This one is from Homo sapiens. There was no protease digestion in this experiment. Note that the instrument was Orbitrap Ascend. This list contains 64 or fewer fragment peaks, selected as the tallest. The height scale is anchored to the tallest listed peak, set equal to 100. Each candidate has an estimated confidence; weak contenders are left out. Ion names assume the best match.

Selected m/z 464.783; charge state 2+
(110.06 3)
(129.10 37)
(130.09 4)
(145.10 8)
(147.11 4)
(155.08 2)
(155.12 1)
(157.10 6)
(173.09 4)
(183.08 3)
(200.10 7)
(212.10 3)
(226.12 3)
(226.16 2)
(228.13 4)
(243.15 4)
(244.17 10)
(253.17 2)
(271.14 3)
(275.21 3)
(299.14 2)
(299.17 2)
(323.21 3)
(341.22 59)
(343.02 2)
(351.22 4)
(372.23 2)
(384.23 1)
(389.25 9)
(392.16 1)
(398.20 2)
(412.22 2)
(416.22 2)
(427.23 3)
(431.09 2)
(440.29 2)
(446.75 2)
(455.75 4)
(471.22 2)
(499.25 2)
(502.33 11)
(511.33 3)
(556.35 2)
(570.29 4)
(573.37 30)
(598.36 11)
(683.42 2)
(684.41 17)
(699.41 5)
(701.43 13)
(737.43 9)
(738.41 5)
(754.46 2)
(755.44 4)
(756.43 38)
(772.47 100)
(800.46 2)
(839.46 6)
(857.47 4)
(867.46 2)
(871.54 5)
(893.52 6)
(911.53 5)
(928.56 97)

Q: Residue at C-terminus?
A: The residue is lysine (K).

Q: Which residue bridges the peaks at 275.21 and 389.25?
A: That is a gap of 114.04, so it matches asparagine (N) (residue mass 114.04).

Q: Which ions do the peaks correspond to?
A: 147.11 = y1 +K | 275.21 = y2 +K | 389.25 = y3 +N | 502.33 = y4 +I | 573.37 = y5 +A | 701.43 = y6 +Q | 351.22 = y6^2 | 772.47 = y7 +A | 871.54 = y8 +V | 157.10 = b2 +GV | 228.13 = b3 +A | 427.23 = b5 +QA | 130.09 = y1-NH3 | 372.23 = y3-NH3 | 556.35 = y5-NH3 | 684.41 = y6-NH3 | 755.44 = y7-NH3 | 129.10 = a2 | 928.56 = precursor | 200.10 = AQ internal | 243.15 = NK internal | 271.14 = AQA internal | 299.17 = VAQ internal | 384.23 = AQAI internal

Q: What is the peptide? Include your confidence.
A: GVAQAINKK, very strong, 99%